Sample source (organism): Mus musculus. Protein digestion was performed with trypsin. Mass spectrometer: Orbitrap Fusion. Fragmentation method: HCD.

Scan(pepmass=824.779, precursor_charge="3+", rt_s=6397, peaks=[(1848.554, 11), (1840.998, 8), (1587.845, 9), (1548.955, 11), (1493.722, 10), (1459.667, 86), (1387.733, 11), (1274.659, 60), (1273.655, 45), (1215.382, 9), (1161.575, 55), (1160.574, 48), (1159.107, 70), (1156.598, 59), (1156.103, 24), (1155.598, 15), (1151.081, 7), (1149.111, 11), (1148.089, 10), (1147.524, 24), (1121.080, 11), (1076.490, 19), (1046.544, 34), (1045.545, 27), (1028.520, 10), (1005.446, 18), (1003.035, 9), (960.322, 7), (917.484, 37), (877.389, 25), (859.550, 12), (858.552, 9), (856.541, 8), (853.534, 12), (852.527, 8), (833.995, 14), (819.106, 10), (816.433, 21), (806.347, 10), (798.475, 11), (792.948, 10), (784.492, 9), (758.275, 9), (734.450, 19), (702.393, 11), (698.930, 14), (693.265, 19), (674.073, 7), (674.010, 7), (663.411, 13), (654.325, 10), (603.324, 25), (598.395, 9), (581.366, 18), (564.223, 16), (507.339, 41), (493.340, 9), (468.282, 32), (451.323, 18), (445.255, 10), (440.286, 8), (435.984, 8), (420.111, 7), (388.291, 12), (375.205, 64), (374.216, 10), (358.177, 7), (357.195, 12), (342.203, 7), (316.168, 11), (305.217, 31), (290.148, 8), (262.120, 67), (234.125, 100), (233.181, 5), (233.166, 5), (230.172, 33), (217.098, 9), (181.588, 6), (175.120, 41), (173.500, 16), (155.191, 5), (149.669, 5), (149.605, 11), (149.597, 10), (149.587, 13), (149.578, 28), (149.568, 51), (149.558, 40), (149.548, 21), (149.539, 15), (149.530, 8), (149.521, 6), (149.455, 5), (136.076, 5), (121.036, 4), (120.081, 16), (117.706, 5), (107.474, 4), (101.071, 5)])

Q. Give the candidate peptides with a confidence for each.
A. (tmtpro)-YLK(tmtpro)PSQAAQAIENC(cam)DR
Chance of being right: 99%
Alternative assignments: none

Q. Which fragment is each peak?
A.
| m/z | ion |
|---|---|
| 175.120 | y1 |
| 290.148 | y2 |
| 564.223 | y4 |
| 693.265 | y5 |
| 806.347 | y6 |
| 877.389 | y7 |
| 1005.446 | y8 |
| 1076.490 | y9 |
| 1147.524 | y10 |
| 1459.667 | y13 |
| 1003.035 | y15^2+ |
| 468.282 | b1 |
| 581.366 | b2 |
| 507.339 | b3^2+ |
| 663.411 | b6^2+ |
| 698.930 | b7^2+ |
| 734.450 | b8^2+ |
| 798.475 | b9^2+ |
| 833.995 | b10^2+ |
| 440.286 | a1 |
| 819.106 | parent-17^3+ |
| 358.177 | int SQAA |
| 101.071 | imm Q |
| 136.076 | imm Y |
| 305.217 | tag ion |

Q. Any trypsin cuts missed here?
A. None.